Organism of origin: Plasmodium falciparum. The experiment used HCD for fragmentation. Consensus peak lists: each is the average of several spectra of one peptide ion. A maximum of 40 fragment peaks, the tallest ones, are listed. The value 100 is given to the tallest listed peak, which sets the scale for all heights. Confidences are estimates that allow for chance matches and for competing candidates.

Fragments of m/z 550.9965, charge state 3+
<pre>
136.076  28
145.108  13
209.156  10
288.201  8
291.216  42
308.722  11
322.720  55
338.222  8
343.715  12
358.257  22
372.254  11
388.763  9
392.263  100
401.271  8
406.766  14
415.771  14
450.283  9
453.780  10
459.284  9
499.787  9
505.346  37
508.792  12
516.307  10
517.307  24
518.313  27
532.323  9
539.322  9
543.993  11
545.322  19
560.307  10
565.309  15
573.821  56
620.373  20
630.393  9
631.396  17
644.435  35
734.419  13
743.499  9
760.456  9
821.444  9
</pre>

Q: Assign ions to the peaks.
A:
291.216	y1 +K[+144.1021]
392.263	y2 +T
505.346	y3 +I
620.373	y4 +D
734.419	y5 +N
821.444	y6 +S
209.156	b1++ +[+144.1021]-K[+144.1021]
644.435	b3 +LN
322.720	b3++
743.499	b4 +V
372.254	b4++
415.771	b5++ +S
459.284	b6++ +S
516.307	b7++ +N
573.821	b8++ +D
406.766	b5-H2O++
450.283	b6-H2O++
565.309	b8-NH3++
545.322	prec-NH3+++
145.108	whole tag

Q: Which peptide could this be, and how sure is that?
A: [+144.1021]-K[+144.1021]LNVSSNDITK[+144.1021]
ID confidence: 99%
Alternatives: n/a

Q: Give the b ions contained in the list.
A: b1, b3, b4, b5, b6, b7 and b8.

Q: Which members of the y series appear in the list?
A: y1, y2, y3, y4, y5 and y6.

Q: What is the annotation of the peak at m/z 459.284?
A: Ion b6++ is the peak at m/z 459.284: the first 6 residues (KLNVSS), charge 2+.